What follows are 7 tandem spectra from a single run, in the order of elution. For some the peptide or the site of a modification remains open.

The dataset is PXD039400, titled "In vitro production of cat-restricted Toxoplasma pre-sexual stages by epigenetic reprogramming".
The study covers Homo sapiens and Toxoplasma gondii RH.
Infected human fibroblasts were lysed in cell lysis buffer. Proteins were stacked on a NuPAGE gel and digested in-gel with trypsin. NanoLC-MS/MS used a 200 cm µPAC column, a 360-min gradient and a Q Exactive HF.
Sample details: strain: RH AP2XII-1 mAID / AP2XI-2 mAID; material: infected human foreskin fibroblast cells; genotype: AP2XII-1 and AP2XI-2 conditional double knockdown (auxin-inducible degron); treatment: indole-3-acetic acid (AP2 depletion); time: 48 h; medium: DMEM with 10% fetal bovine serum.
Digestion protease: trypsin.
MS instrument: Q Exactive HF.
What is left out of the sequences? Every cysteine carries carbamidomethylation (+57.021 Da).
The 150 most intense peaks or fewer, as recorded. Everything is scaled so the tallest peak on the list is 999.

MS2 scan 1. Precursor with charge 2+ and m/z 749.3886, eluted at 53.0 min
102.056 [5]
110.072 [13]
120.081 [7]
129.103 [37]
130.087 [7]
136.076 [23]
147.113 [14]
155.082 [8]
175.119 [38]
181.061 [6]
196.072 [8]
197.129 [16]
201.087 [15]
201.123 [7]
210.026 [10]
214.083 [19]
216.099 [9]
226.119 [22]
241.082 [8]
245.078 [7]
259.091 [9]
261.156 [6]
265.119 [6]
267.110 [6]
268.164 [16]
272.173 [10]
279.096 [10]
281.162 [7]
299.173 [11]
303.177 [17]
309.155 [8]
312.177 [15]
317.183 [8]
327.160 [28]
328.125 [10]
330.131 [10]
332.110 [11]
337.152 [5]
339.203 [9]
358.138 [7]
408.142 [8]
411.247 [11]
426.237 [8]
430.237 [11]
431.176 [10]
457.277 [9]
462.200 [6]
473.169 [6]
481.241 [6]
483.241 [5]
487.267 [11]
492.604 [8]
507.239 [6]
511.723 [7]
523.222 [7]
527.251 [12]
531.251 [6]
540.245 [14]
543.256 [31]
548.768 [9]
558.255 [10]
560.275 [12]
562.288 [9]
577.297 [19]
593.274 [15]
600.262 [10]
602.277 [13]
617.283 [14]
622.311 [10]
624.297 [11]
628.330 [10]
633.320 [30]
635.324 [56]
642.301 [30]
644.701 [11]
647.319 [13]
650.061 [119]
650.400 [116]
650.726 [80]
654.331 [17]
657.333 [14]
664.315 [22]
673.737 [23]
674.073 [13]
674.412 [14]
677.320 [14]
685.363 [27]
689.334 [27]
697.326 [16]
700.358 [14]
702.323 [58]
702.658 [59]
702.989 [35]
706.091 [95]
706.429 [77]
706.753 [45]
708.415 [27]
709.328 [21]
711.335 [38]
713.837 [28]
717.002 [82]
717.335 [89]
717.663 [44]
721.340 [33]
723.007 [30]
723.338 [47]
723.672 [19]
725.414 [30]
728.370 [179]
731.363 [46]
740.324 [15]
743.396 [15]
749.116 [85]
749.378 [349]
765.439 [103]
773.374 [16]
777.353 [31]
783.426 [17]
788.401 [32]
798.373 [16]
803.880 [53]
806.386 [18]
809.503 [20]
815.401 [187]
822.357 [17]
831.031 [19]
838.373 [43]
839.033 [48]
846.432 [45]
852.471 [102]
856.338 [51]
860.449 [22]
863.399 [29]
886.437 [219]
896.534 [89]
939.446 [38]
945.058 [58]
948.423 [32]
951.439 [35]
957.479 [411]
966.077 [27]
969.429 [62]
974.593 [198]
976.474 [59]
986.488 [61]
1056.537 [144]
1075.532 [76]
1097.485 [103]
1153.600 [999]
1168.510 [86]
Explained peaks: {"175.12": "y1", "303.18": "y2", "560.28": "y4", "728.37": "y6", "815.40": "y7", "886.44": "y8", "957.48": "y9", "1056.54": "y10", "1153.60": "y11", "577.30": "y11(2+)", "543.26": "y4-NH3", "711.34": "y6-NH3", "798.37": "y7-NH3", "939.45": "y9-H2O", "214.08": "b3-H2O", "327.16": "b4-H2O", "197.13": "int(PV)", "201.12": "int(SL)", "268.16": "int(PVA)", "339.20": "int(PVAA)", "426.24": "int(PVAAS)", "102.06": "immonium E"}
Peptide candidates:
1. GSSLPVAASPAQEQR - secure, 99%
Bond coverage: 9 of 14

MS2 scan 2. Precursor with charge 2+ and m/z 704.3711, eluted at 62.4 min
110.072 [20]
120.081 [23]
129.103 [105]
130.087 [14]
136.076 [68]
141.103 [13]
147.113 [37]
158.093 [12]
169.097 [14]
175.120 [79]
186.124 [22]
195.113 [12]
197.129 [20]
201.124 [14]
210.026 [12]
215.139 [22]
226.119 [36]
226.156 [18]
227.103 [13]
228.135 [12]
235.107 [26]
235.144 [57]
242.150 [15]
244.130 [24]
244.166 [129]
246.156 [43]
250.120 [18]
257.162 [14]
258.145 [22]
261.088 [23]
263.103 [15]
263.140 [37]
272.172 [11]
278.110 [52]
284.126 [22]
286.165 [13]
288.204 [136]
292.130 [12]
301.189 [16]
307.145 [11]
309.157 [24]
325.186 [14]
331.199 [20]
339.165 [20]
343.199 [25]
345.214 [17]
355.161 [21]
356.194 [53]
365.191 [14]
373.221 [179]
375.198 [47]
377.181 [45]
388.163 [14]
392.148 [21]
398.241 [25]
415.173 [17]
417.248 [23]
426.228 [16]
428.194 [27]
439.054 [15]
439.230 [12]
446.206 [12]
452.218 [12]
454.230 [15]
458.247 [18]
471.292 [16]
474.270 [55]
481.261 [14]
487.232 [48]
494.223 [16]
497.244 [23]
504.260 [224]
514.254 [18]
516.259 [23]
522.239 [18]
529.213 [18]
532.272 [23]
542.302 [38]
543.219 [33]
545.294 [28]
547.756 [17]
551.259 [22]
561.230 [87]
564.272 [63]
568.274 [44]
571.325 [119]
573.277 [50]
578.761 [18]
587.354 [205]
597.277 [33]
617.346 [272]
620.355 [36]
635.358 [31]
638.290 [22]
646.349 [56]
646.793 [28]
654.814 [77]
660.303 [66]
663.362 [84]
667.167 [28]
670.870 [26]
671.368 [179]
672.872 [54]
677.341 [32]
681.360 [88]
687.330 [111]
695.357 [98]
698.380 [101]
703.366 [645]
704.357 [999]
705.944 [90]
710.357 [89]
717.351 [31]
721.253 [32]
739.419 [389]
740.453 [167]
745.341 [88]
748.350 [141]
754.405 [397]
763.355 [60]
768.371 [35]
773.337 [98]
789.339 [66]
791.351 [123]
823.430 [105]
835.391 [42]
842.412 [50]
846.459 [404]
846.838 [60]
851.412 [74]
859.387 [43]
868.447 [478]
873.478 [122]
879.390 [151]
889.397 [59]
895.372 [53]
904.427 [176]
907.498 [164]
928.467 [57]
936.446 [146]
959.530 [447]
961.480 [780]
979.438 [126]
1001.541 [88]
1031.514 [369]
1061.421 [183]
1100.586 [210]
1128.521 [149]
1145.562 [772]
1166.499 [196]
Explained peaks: {"147.11": "y1", "244.17": "y2", "345.21": "y3", "710.36": "y6", "244.13": "b2", "343.20": "b3", "698.38": "b6", "532.27": "b9(2+)", "129.10": "y1-H2O", "130.09": "y1-NH3", "226.16": "y2-H2O", "398.24": "y4-H2O", "1001.54": "y9-CH4SO", "226.12": "b2-H2O", "227.10": "b2-NH3", "325.19": "b3-H2O", "454.23": "b4-NH3", "568.27": "b5-NH3", "681.36": "b6-NH3", "120.08": "immonium F"}
Peptide candidates:
1. KDVQNIFM(ox)ATPK - probable, 90%
Bond coverage: 6 of 11
Apparently also in the isolation window: SQSGDRDGEEKEEEDLPPAPAPADIR (4+, m/z 702.83): y1 175.12, y2 288.20, y4 474.27, y5 571.33, y9 907.50, b10 1061.42

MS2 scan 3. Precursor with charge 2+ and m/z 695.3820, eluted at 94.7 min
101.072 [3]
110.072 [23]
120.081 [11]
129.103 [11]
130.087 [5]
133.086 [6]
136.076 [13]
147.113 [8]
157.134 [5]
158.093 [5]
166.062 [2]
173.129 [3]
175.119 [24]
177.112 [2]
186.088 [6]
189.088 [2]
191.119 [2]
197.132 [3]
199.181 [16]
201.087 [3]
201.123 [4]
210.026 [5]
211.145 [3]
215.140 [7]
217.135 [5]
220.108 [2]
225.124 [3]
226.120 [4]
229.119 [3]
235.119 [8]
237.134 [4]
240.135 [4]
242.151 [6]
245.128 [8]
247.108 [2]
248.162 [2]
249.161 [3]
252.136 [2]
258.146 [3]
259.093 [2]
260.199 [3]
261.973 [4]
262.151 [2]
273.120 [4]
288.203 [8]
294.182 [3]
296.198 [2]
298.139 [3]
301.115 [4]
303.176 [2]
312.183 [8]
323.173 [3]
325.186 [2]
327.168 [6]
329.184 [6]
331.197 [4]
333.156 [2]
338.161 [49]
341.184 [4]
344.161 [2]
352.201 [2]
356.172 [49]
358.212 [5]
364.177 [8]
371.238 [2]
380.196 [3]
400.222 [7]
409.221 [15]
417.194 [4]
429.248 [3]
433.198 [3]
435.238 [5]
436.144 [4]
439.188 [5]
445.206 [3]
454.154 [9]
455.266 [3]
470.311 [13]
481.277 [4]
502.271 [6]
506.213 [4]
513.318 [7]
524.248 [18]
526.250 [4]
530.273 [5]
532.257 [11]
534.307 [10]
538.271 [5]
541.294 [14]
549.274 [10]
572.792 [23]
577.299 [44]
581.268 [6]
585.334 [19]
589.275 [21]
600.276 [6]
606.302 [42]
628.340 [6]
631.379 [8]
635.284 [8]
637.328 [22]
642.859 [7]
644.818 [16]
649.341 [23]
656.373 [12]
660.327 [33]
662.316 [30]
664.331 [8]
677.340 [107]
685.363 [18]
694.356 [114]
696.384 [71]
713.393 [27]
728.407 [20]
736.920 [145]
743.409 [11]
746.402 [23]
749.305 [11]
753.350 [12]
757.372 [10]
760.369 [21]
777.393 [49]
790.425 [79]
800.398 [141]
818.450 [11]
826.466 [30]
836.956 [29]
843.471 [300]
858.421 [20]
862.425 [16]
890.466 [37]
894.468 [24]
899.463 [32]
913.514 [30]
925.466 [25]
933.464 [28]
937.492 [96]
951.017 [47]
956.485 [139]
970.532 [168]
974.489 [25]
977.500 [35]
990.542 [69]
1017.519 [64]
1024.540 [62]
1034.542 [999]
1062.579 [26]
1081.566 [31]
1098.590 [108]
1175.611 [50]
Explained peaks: {"175.12": "y1", "303.18": "y2", "746.40": "y7", "843.47": "y8", "990.54": "y9", "1175.61": "y11", "215.14": "b2", "329.18": "b3", "400.22": "b4", "158.09": "y1-NH3", "728.41": "y7-H2O", "197.13": "b2-H2O", "800.40": "b8-H2O", "101.07": "immonium Q", "120.08": "immonium F"}
Peptide candidates:
1. TLNAFPSSGLVQR - favoured, 75%
Apparently also in the isolation window: STDQGVYLDFSR (2+, m/z 694.33): b2 189.09, y2 262.15, y3 409.22, y4 524.25, y5 637.33, y7 899.46, y8 956.49

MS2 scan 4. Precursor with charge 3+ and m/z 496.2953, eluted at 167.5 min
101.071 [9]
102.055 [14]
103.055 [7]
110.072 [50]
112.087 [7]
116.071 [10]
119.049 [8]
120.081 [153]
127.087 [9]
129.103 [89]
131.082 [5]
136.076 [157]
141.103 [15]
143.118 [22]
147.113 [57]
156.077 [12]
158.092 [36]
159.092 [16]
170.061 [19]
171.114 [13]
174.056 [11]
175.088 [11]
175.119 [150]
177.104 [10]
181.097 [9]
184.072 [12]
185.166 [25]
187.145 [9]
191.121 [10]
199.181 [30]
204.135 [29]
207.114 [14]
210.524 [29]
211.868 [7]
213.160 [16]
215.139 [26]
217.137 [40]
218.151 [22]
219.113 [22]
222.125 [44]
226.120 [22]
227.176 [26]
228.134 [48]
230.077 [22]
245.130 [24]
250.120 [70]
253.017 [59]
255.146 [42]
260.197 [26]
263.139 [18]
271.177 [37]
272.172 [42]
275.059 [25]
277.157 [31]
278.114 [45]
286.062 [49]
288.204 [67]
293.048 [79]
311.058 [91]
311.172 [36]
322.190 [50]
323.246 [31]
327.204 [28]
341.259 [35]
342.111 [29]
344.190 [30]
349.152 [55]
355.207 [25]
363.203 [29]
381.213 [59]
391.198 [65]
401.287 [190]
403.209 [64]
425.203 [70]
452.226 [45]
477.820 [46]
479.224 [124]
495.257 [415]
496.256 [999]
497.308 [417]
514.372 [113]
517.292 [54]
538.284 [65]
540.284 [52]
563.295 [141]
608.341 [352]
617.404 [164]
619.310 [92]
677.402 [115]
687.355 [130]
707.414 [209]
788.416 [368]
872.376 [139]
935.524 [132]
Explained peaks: {"147.11": "y1", "218.15": "y2", "381.21": "y3", "608.34": "y5", "707.41": "y6", "341.26": "b3", "617.40": "b5", "129.10": "y1-H2O", "363.20": "y3-H2O", "323.25": "b3-H2O", "327.20": "int(VIN)", "349.15": "int(NYA)", "391.20": "int(INY)", "136.08": "immonium Y"}
Peptide candidates:
1. KLVYLYVINYAK - secure, 99%
Bond coverage: 7 of 11

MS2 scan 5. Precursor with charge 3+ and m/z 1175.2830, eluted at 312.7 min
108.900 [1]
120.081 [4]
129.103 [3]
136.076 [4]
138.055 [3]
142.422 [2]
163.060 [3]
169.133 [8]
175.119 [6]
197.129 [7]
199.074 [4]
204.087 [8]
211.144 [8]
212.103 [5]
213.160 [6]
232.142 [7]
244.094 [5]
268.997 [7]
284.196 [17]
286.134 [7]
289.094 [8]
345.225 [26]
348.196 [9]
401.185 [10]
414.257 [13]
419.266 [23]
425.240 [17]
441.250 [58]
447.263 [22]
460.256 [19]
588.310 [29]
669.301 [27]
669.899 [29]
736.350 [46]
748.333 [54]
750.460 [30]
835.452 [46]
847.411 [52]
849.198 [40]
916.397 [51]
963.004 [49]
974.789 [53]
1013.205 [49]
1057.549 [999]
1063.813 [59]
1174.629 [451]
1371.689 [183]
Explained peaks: {"175.12": "y1", "232.14": "y2", "345.23": "y3", "460.26": "y4", "588.31": "y6", "748.33": "y7", "847.41": "y8", "1057.55": "y10", "1371.69": "y14", "213.16": "b2", "284.20": "b3", "447.26": "b4", "419.27": "a4", "169.13": "int(VP-CO)", "197.13": "int(VP)", "211.14": "int(IP)", "244.09": "int(DQ)", "425.24": "int(PVLD)", "441.25": "int(PPFV)", "120.08": "immonium F", "136.08": "immonium Y"}
Peptide candidates:
1. LVAYIPTDTDAPPFVPVLDQGGSLPIVCGADIGR - probable, 90%
Bond coverage: 12 of 33

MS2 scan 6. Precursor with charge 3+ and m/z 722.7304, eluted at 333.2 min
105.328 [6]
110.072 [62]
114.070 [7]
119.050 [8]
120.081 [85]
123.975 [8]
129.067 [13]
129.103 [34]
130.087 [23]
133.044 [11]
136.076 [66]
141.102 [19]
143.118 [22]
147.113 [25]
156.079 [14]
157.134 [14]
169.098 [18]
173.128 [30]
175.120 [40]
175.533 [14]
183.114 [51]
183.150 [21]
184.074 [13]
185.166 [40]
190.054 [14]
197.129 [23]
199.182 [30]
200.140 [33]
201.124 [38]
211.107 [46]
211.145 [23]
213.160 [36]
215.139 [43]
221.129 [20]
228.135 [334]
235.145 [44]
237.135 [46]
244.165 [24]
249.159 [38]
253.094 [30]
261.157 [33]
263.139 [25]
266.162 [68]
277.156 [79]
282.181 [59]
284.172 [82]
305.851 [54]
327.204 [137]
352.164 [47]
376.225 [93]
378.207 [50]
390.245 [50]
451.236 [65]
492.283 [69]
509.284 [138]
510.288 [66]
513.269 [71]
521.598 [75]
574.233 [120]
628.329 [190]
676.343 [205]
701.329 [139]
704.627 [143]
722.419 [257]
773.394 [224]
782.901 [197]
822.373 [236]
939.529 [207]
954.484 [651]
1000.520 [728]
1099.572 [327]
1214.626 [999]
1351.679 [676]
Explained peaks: {"147.11": "y1", "284.17": "y2", "773.39": "y6", "451.24": "y7(2+)", "1000.52": "y8", "1099.57": "y9", "1214.63": "y10", "1351.68": "y11", "676.34": "y11(2+)", "228.14": "b2", "327.20": "b3", "129.10": "y1-H2O", "130.09": "y1-NH3", "266.16": "y2-H2O", "211.11": "b2-NH3", "200.14": "a2", "185.17": "int(VL-CO)", "213.16": "int(VL)", "237.14": "int(VH)", "249.16": "int(LY-CO)", "253.09": "int(HD)", "277.16": "int(LY)", "352.16": "int(VHD)", "376.23": "int(VLY)", "110.07": "immonium H", "120.08": "immonium F", "136.08": "immonium Y"}
Peptide candidates:
1. LNVLYLVHDVVQNEFVHK - secure, 99%
Bond coverage: 10 of 17

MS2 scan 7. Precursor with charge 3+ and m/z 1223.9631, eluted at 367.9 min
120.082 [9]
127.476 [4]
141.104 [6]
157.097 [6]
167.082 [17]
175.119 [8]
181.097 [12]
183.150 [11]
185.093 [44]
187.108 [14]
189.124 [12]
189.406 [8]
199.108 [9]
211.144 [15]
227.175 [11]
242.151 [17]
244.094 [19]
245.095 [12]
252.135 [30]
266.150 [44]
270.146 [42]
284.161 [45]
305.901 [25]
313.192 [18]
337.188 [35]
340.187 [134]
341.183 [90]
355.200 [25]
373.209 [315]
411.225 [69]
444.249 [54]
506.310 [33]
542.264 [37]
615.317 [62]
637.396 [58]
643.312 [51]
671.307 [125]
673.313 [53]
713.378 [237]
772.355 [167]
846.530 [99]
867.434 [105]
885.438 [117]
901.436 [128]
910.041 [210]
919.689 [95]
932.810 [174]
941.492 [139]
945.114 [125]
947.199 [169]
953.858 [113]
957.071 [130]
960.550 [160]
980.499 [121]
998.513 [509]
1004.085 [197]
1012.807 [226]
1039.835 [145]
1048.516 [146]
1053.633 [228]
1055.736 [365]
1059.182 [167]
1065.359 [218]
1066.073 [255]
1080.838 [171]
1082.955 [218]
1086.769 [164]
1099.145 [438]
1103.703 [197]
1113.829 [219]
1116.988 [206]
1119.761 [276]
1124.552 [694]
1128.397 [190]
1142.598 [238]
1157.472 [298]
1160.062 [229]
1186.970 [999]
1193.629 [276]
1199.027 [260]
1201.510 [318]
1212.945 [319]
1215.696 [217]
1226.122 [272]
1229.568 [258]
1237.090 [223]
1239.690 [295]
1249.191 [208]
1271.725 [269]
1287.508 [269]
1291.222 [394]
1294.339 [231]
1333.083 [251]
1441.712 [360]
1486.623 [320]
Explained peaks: {"189.12": "y2", "373.21": "y4", "444.25": "y5", "713.38": "y8", "227.18": "b2", "637.40": "b6", "998.51": "b9", "355.20": "y4-H2O", "980.50": "b9-H2O", "120.08": "immonium F"}
Peptide candidates:
1. LLPLEAMETPEFLQLQNEISSSLSTGQPTAAPSVA - uncertain, 60%